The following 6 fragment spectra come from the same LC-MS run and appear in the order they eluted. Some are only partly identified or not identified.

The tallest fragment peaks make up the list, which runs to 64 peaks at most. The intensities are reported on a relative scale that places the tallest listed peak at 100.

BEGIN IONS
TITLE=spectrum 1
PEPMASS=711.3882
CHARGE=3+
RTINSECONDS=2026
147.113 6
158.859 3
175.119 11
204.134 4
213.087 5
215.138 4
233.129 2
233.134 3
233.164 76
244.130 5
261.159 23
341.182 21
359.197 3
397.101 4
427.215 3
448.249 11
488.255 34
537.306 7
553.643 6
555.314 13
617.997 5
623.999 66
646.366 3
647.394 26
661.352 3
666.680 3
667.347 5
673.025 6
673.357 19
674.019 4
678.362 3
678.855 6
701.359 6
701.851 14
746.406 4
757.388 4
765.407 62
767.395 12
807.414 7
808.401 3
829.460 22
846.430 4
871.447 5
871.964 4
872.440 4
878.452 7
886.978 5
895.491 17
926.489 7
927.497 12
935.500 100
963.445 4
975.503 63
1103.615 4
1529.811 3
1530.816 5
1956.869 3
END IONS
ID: IFPDKPVTAKPAETRMGSGK picked at isotope +2 (prob. 0.90)
Modified residues: none | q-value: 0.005 | Neutral mass: 2131.143 Da (M+2 peak)
Fragment matches:
- 935.500: y18++
- 233.164: a2
- 623.999: y18+++
- 765.407: y15++
- 261.159: b2
- 829.460: y16++
- 341.182: b6-NH3++
- 673.357: y19+++ 13C
- 537.306: internal-PDKPV
- 878.452: y17-NH3++
- 926.489: y18-H2O++
- 147.113: y1
- 673.025: y19+++
- 213.087: internal-PD
- 667.347: y13++
- 1530.816: y15 13C
- 244.130: internal-DK
- 204.134: y2
- 1529.811: y15

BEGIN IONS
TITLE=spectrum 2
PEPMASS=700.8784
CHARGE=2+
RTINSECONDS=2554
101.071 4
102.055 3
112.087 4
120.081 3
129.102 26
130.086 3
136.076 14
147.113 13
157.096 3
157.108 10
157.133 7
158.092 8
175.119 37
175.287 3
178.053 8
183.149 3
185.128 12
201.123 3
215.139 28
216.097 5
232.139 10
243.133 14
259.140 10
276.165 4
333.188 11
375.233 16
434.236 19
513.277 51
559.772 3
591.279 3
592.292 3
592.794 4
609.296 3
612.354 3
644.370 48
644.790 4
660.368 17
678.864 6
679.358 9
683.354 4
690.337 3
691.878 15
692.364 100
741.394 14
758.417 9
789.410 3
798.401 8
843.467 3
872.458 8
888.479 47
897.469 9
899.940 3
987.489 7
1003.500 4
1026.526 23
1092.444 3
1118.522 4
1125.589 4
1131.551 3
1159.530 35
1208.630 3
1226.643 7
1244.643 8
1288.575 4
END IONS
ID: RIQN[Deamidated]VEGVEVTR (prob. 0.99)
Modified residues: deamidation on N4 | Precursor mass error: +0.2 ppm | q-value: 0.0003 | Neutral mass: 1399.742 Da
Fragment matches:
- 692.364: precursor-NH3++
- 513.277: b4
- 888.479: y8
- 175.119: y1
- 129.102: internal-GV-CO
- 1026.526: b9
- 660.368: y6
- 375.233: y3
- 691.878: precursor-H2O++
- 741.394: b6
- 157.108: y1-H2O
- 259.140: y2-NH3
- 897.469: b8
- 1244.643: y11
- 798.401: b7
- 158.092: y1-NH3
- 1226.643: b11
- 112.087: imm. R-NH3
- 1003.500: y9
- 1125.589: b10
- 101.071: imm. Q
- 276.165: y2
- 102.055: imm. E
- 1208.630: b11-H2O
- 1131.551: y10
- 789.410: y7
- 612.354: b5
- 201.123: internal-VT
- 157.096: internal-GV

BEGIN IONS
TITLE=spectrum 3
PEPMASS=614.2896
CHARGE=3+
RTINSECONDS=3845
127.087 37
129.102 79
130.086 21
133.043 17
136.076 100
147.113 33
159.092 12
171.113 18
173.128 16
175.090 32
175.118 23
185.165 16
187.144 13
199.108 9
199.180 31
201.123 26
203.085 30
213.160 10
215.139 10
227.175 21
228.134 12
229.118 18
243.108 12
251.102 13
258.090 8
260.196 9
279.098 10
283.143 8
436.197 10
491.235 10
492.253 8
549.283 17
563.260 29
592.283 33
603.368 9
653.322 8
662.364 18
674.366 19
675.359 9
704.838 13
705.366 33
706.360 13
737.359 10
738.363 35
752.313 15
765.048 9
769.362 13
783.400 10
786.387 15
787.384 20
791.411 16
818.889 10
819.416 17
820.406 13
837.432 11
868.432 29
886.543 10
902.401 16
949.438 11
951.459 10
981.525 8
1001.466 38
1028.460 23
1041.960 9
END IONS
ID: AMVEAAYEHVGPVYM[Oxidation]R picked at isotope +2 (prob. 0.70); anything else (prob. 0.30)
Neutral mass: 1839.847 Da (M+2 peak)
Fragment matches:
- 136.076: imm. Y
- 738.363: y6
- 175.090: a2
- 203.085: b2
- 175.118: y1
- 674.366: y6-CH4SO
- 769.362: y13++
- 820.406: y7-NH3
- 704.838: y12++
- 243.108: y3++
- 837.432: y7
- 737.359: y13-CH4SO++
- 818.889: y14++

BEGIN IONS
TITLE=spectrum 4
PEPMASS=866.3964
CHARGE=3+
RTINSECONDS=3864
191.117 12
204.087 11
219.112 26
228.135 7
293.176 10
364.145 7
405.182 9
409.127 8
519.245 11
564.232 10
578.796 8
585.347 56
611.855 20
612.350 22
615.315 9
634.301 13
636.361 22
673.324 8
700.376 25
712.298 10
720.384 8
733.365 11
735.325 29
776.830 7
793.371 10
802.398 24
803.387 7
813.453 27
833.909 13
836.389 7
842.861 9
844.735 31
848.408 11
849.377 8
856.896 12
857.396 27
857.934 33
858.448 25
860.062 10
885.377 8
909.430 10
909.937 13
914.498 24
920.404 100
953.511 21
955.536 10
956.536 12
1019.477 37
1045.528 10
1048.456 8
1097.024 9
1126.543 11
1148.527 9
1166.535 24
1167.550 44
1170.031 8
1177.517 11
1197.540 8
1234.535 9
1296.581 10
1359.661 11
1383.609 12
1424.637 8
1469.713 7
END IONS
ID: SGIM[Oxidation]C[Carbamidomethyl]TIHAYTGDQMTLDGPQRK picked at isotope +1 (prob. 0.45); SGIM[Oxidation]C[Carbamidomethyl]TIHAYTGDQ[Deamidated]MTLDGPQRK (prob. 0.30); anything else (prob. 0.25)
The 1 Da shift has two readings: isotope or deamidation.
Neutral mass: 2596.167 Da (M+1 peak)
Fragment matches for the first candidate:
- 585.347: y5
- 844.735: precursor-CH4SO+++
- 813.453: y7
- 700.376: y6
- 914.498: y8
- 909.937: y16++ 13C
- 712.298: b13++
- 1045.528: y9
- 293.176: y5++
- 909.430: y16++
- 860.062: precursor-H2O+++
- 405.182: b4
- 673.324: y12++
- 1170.031: y20++
- 578.796: y10-NH3++

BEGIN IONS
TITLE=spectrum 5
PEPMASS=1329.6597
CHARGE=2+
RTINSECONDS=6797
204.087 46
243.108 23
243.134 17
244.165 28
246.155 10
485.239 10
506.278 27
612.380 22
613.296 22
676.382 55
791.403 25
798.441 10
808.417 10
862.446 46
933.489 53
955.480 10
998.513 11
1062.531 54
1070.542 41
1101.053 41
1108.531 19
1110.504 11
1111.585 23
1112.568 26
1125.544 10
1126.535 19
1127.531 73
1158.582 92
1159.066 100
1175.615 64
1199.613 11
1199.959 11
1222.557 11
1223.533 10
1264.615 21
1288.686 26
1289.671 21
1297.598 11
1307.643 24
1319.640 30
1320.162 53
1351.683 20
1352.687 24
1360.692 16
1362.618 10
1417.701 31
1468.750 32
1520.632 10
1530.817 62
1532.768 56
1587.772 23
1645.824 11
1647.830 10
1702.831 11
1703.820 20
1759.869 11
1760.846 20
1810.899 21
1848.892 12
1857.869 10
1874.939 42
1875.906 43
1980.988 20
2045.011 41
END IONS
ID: IENQQGIDNIDEIIEAADGIM[Oxidation]IAR picked at isotope +1 (prob. 0.99)
Modified residues: oxidation on M21 | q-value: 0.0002 | Neutral mass: 2657.305 Da (M+1 peak)
Fragment matches:
- 1158.582: y11-NH3
- 1175.615: y11
- 1532.768: y14
- 676.382: y6
- 1062.531: y10
- 933.489: y9
- 1320.162: precursor-H2O++
- 862.446: y8
- 1874.939: y17
- 2045.011: y19
- 506.278: y4
- 1288.686: y12
- 791.403: y7
- 243.108: internal-NQ
- 613.296: b5
- 612.380: y6-CH4SO
- 1108.531: b10-NH3
- 243.134: b2
- 1848.892: b17-H2O
- 1759.869: y16
- 1222.557: b11-H2O
- 1645.824: y15
- 1857.869: y17-NH3
- 246.155: y2
- 1125.544: b10
- 485.239: b4
- 1223.533: b11-NH3

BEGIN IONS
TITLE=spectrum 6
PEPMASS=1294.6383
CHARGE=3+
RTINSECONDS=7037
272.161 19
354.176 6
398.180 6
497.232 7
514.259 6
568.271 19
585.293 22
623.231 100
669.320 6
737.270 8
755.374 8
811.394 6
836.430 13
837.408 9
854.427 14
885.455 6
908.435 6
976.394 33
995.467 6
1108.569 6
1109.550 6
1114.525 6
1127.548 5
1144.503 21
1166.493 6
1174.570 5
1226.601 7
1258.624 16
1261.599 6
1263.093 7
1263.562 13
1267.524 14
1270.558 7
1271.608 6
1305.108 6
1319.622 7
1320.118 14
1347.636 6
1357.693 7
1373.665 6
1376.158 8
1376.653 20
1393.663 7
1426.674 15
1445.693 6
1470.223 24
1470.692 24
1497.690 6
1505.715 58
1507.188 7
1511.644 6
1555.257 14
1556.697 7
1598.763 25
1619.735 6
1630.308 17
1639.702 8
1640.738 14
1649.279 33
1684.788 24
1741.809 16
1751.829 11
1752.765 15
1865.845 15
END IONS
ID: SALQNATSVASTLLTTESAVAIIKEDTPAPAANPGMGMM and a sodium ion in place of a proton (+21.982 Da), position not fixed by the fragments (prob. 0.40); anything else (prob. 0.60)
Neutral mass: 3880.893 Da
Fragment matches:
- 623.231: y6
- 1505.715: y30++
- 976.394: y10
- 1649.279: y33++
- 1598.763: y32++
- 1470.223: y29++
- 1684.788: y34++
- 585.293: b6
- 1144.503: y12
- 1376.653: y27++ 13C
- 568.271: b6-NH3
- 272.161: b3
- 1630.308: b33++
- 1741.809: y35++
- 1426.674: y28++
- 1752.765: y17
- 1865.845: y18
- 1555.257: y31++
- 1320.118: y26++ 13C
- 854.427: b9-H2O
- 755.374: b8-H2O
- 737.270: y7
- 1376.158: y27++
- 1639.702: y16
- 1319.622: y26++
- 497.232: b5-NH3
- 1263.093: y25++
- 669.320: b7-NH3
- 1114.525: b12-NH3
- 514.259: b5
- 354.176: internal-PAAN

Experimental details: Digestion: trypsin.